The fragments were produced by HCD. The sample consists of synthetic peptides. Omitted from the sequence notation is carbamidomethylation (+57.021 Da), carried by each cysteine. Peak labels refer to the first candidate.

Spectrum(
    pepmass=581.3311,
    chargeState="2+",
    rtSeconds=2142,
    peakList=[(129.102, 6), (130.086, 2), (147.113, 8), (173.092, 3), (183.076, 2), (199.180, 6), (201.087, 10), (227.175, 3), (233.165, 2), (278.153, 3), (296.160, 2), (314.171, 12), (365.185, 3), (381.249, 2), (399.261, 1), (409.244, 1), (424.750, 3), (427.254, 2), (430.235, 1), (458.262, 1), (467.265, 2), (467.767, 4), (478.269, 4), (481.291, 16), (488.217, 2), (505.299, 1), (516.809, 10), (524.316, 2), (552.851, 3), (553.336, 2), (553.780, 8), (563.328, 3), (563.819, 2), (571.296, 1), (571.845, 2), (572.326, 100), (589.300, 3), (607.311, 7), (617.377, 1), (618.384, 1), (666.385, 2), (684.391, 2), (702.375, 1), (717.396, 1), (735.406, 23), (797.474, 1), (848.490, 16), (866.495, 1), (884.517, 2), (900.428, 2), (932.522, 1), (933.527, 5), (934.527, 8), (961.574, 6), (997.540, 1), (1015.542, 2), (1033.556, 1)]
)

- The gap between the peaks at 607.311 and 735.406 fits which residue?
  Measured gap 128.095 versus residue mass 128.095: a match to lysine (K).

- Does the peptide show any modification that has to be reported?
  No reportable modification.

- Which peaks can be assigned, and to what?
    129.102 y1-H2O
  130.086 y1-NH3
  147.113 y1
  173.092 a2
  183.076 b2-H2O
  199.180 internal-LI-CO
  201.087 b2
  227.175 internal-LI
  278.153 y2
  296.160 b3-H2O
  314.171 b3
  365.185 y3
  399.261 a4
  409.244 b4-H2O
  424.750 y7++
  427.254 b4
  458.262 internal-KELS
  478.269 y4
  481.291 y8++
  516.809 y9++
  572.326 p-H2O++
  589.300 y5-H2O
  607.311 y5
  666.385 b6-H2O
  684.391 b6
  717.396 y6-H2O
  735.406 y6
  797.474 b7
  848.490 y7
  866.495 b8-H2O
  961.574 y8
  997.540 b9-H2O
  1015.542 b9

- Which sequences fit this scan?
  {"EALIKELSMK": 0.99}

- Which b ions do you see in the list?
  b2, b3, b4, b6, b7 and b9.

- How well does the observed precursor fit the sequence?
  theoretical_mz=581.3310; error=+0.1 ppm.